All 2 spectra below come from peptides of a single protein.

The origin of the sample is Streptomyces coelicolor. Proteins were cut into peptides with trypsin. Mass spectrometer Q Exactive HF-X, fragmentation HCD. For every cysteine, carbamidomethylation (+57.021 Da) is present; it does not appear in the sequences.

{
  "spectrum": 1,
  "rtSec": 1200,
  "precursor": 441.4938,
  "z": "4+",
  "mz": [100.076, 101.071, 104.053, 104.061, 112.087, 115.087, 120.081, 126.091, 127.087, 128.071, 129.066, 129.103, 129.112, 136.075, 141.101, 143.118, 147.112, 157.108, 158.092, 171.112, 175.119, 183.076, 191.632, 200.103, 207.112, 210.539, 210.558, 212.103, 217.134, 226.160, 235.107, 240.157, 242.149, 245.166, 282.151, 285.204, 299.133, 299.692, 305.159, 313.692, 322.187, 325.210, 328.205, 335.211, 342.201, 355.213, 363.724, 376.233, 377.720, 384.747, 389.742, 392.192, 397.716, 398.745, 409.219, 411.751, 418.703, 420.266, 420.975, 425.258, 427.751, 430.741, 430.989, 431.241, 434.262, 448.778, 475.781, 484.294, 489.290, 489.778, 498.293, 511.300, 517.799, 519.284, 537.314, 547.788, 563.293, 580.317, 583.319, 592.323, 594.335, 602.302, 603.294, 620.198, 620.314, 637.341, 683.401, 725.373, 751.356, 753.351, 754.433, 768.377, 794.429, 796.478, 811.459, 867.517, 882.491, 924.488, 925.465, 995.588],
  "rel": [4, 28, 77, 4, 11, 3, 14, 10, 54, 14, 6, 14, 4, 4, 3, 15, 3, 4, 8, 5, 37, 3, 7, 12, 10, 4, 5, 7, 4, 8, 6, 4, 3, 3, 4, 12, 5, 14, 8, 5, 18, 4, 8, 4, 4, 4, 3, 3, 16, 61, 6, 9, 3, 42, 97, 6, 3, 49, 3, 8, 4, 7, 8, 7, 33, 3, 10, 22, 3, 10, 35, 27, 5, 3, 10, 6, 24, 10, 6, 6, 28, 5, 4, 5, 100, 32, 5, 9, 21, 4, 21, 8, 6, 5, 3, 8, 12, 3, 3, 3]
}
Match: RKPPFGIAQMGK[Carbamyl]SFR (very likely)
Fragment ions: imm(Q) 101.071, imm(M) 104.053, imm(R-NH3) 112.087, imm(F) 120.081, a1 129.112, int(GI-CO) 143.118, y1-H2O 157.108, y1-NH3 158.092, int(GI) 171.112, y1 175.119, b3++ 191.632, int(AQ) 200.103, int(SF-CO) 207.112, int(SF) 235.107, b4++ 240.157, int(GIA) 242.149, y4-NH3++ 282.151, b2 285.204, y2-NH3 305.159, b5++ 313.692, y2 322.187, b6++ 342.201, b7-H2O++ 389.742, y3-NH3 392.192, b7++ 398.745, y3 409.219, b8-H2O++ 425.258, b8++ 434.262, b9-H2O++ 489.290, b9-NH3++ 489.778, b9++ 498.293, y4-NH3 563.293, y4 580.317, b11-H2O++ 583.319, b11++ 592.323, y5-NH3 620.314, y5 637.341, b6 683.401, y6-NH3 751.356, y6 768.377, b7 796.478, b8 867.517, b9 995.588

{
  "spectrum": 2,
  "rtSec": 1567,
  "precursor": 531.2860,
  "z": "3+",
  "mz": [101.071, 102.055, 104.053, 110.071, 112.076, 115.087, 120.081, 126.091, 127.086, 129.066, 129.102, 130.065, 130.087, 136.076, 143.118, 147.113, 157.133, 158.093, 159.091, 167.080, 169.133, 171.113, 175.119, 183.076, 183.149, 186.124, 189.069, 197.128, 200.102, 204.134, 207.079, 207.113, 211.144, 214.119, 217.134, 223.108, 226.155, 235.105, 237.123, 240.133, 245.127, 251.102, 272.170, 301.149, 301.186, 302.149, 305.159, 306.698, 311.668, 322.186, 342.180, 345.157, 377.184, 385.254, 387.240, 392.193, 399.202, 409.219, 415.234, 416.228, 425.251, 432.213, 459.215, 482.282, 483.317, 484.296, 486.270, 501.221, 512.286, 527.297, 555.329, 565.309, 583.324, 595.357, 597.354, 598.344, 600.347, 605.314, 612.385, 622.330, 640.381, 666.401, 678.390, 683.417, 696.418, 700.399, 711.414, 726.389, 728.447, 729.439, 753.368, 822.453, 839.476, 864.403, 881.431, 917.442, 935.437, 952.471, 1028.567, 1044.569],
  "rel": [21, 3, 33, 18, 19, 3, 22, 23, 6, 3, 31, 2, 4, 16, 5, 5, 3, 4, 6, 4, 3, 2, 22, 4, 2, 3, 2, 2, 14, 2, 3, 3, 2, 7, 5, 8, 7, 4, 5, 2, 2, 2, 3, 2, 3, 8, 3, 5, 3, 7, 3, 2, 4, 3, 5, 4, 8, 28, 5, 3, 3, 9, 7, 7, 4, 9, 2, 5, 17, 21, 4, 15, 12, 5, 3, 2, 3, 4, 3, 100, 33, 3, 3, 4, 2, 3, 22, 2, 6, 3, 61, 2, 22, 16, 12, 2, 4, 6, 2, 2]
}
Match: KPPFGIAQMGK[Formyl]SFR (very likely)
Fragment ions: imm(Q) 101.071, imm(M) 104.053, imm(F) 120.081, int(GI-CO) 143.118, y1-NH3 158.093, int(GI) 171.113, y1 175.119, int(GK[Formyl]-CO) 186.124, int(MG) 189.069, int(AQ) 200.102, int(SF-CO) 207.113, int(GK[Formyl]) 214.119, int(PF-CO) 217.134, b2 226.155, int(SF) 235.105, int(PF) 245.127, int(GK[Formyl]S) 301.149, int(PFG) 302.149, y2-NH3 305.159, y5++ 311.668, y2 322.186, int(PPF) 342.180, int(MGK[Formyl]) 345.157, y3-NH3 392.193, int(PPFG) 399.202, y3 409.219, int(PFGI) 415.234, y7-H2O++ 432.213, int(PFGIA) 486.270, int(PPFGI) 512.286, b5 527.297, y4 565.309, int(PPFGIA) 583.324, a6 612.385, y5 622.330, b6 640.381, b7 711.414, y6 753.368, b8-NH3 822.453, b8 839.476, y7-NH3 864.403, y7 881.431, y8-NH3 935.437, y8 952.471

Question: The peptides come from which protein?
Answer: Glycine--tRNA ligase (glyQS, Q9L2H9).

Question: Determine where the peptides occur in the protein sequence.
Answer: RKPPFGIAQMGKSFR (180-194), KPPFGIAQMGKSFR (181-194).

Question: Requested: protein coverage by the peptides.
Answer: Covered residues: 15/460 (3%).